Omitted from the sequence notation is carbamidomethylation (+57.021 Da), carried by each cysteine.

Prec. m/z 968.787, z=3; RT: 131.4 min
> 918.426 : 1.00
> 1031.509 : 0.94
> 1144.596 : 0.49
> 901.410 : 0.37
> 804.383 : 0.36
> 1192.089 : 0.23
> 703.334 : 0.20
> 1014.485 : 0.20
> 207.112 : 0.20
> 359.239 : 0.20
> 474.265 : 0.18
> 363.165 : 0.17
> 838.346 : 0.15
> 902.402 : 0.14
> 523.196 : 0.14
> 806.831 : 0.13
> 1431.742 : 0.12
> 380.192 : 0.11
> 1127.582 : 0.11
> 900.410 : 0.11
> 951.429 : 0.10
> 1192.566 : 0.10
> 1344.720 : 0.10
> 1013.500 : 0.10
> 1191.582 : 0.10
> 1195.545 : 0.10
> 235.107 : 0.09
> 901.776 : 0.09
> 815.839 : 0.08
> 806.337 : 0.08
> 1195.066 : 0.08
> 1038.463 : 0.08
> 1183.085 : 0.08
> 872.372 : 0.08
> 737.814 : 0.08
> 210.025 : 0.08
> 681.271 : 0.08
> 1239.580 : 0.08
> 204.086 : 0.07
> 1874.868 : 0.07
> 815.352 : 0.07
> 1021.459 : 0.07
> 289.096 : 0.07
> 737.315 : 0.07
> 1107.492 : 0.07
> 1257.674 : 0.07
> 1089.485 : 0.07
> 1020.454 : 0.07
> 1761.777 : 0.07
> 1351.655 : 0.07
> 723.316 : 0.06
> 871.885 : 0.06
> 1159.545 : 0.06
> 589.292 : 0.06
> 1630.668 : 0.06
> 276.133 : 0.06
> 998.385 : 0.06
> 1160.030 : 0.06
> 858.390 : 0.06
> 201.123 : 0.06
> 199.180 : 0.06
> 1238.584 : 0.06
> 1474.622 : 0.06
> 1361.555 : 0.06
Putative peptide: SFQCPPNHYNDLSSLLLNTNDDAIR [very high, 99%]
Mods: only the fixed ones
Molecular formula: C124H190N36O43S
Theoretical neutral mass: 2903.3508 Da
Observed mass: 2903.339 Da
Order taken from the database: S1-F2, P5-L12, A23-R25
Peak annotations: 201.123 int LS | 207.112 a2 | 235.107 b2 | 276.133 int FQ | 289.096 int QC | 359.239 y3 | 363.165 b3 | 474.265 y4 | 523.196 b4 | 589.292 y5 | 703.334 y6 | 723.316 int PPNHYN | 737.315 b12^2+ | 737.814 b12^2+ M+1 | 804.383 y7 | 815.839 b14-NH3^2+ | 871.885 b15-H2O^2+ | 872.372 b15-NH3^2+ | 900.410 y8-H2O | 918.426 y8 | 1013.500 y9-H2O | 1014.485 y9-NH3 | 1031.509 y9 | 1144.596 y10 | 1191.582 y21^2+ | 1192.089 y21^2+ M+1 | 1257.674 y11 | 1344.720 y12 | 1431.742 y13 | 1630.668 b14-NH3

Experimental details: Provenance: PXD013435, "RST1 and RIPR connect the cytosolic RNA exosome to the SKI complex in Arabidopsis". Species of origin: Arabidopsis thaliana. Co-immunoprecipitation proteomics in Arabidopsis flower buds to identify partners of the cytosolic RNA exosome. GFP-tagged RST1, RIPR, RRP41, RRP45B/CER7 and RRP45A were used as baits, compared with control IPs (wild type or free GFP with anti-GFP antibodies, and anti-HA IPs). Sample details: strain: Col-0; material: flower buds. The proteins were cleaved with trypsin. For these measurements the instrument was Q Exactive.